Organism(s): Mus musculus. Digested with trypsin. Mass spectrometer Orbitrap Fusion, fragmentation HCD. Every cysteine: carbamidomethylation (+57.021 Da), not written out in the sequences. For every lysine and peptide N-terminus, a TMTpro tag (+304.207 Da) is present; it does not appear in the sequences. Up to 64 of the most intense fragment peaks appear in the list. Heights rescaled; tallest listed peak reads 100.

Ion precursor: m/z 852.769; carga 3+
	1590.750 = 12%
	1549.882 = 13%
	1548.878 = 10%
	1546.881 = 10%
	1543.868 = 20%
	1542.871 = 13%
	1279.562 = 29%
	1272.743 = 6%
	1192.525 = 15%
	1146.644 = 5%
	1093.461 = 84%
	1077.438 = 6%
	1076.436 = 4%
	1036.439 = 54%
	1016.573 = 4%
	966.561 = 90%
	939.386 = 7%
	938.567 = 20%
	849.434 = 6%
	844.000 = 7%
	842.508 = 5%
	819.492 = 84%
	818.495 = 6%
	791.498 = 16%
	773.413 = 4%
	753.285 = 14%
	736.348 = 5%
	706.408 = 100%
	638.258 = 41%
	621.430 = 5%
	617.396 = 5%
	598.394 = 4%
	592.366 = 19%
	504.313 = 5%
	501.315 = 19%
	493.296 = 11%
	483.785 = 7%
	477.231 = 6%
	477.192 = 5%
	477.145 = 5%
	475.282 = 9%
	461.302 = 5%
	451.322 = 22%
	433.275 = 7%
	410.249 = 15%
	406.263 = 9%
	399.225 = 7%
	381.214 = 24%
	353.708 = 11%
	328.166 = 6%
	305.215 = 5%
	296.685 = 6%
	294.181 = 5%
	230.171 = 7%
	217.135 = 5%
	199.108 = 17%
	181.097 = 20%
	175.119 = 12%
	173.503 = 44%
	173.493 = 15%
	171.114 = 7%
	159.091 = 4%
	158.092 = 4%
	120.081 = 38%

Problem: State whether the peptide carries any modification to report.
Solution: Nope.

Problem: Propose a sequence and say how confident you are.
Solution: TSVNLFPTISVGPSVDSSCER (almost certain, 99%)

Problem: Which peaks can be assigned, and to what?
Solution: 175.12 y1; 638.26 y5; 753.29 y6; 939.39 y8; 1036.44 y9; 1093.46 y10; 1192.53 y11; 1279.56 y12; 1590.75 y15; 406.26 b1; 493.30 b2; 592.37 b3; 706.41 b4; 819.49 b5; 966.56 b6; 158.09 y1-NH3; 1076.44 y10-NH3; 475.28 b2-H2O; 1146.64 b8-H2O; 791.50 a5; 938.57 a6; 171.11 int PT-CO; 181.10 int PT-H2O; 199.11 int PT; 399.23 int PTIS; 120.08 immonium F; 305.22 whole tag; 1077.44 y10-NH3 isotope

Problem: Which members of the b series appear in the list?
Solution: b1, b2, b3, b4, b5 and b6.

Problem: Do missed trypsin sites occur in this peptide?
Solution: Zero missed sites.

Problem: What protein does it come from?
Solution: FH1/FH2 domain-containing protein 1 (Fhod1, Q6P9Q4), residues 420 to 440.